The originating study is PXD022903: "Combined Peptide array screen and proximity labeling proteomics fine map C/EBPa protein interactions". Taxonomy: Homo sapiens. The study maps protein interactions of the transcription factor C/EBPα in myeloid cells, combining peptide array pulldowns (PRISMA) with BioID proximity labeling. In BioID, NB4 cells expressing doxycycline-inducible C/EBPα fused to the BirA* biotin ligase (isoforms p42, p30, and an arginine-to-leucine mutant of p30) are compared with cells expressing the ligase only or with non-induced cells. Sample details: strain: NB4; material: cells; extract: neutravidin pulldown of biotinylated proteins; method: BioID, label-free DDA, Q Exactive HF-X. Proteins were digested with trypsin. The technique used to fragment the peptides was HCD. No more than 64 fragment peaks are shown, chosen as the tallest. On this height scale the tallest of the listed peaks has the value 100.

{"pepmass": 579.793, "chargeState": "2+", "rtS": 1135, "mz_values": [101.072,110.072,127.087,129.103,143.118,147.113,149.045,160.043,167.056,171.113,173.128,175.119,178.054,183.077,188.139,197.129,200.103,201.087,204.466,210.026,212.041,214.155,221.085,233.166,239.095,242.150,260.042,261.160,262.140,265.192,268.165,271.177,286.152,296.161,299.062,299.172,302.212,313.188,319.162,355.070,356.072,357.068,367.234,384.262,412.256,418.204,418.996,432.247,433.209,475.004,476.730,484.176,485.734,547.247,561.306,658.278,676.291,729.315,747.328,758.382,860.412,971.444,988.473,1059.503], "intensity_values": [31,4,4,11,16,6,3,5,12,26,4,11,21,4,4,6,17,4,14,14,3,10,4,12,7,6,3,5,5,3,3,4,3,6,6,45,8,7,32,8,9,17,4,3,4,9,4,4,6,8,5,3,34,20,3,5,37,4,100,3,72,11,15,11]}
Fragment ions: 101.072 (imm(Q)), 143.118 (a2), 171.113 (b2), 175.119 (y1), 183.077 (AE-H2O internal), 200.103 (AQ internal), 201.087 (AE internal), 214.155 (QL-CO internal), 242.150 (QL internal), 271.177 (a3), 286.152 (y2-H2O), 299.172 (b3), 313.188 (AQL internal), 384.262 (a4), 412.256 (b4), 418.204 (y3), 485.734 (y8-H2O^2), 547.247 (y4), 658.278 (y5-H2O), 676.291 (y5), 729.315 (y6-H2O), 747.328 (y6), 860.412 (y7), 971.444 (y8-NH3), 988.473 (y8), 1059.503 (y9)
Call: VAQLAEENER (99%)
PTMs: none | Matched intensity: 65% | From protein: DNA damage-inducible transcript 3 protein (DDIT3, P35638) | Residues: 131-140 | Taxon: Homo sapiens | Stretches of unproven order: N8-E9